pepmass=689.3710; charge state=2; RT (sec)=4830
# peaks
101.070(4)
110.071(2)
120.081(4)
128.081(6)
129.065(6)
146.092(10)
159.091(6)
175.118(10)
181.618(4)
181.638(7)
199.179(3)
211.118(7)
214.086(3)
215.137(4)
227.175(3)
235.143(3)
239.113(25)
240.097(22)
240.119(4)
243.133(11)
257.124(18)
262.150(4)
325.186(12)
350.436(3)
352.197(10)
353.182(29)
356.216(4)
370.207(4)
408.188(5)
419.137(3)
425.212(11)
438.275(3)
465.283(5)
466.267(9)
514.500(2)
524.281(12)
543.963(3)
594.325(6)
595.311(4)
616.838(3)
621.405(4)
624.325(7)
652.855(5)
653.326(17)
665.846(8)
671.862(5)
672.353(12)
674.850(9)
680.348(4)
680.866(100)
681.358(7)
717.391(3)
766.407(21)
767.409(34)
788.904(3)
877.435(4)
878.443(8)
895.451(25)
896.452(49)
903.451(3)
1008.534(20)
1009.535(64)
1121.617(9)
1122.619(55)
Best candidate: QQILELEVYSR, probability 0.99
Mods: none
Chemical formula: C61H100N16O20
Bonds covered: 9 of 10
Labelled peaks: 175.118 y1 | 262.150 y2 | 425.212 y3 | 524.281 y4 | 653.326 y5 | 766.407 y6 | 895.451 y7 | 1008.534 y8 | 1121.617 y9 | 257.124 b2 | 370.207 b3 | 408.188 y3-NH3 | 877.435 y7-H2O | 239.113 b2-H2O | 240.097 b2-NH3 | 352.197 b3-H2O | 353.182 b3-NH3 | 465.283 b4-H2O | 466.267 b4-NH3 | 594.325 b5-H2O | 595.311 b5-NH3 | 101.070 a1 | 199.179 int(IL-CO) | 215.137 int(LE-CO) | 227.175 int(IL) | 243.133 int(LE) | 356.216 int(ILE)

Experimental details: Species: Arabidopsis thaliana. Experimental condition: genotype: DCS3 overexpression (HA tag); treatment: immunoprecipitation bait DCS3 (HA tag). Protein cleavage by trypsin. Instrument used: Orbitrap Fusion. Fragmentation used: HCD.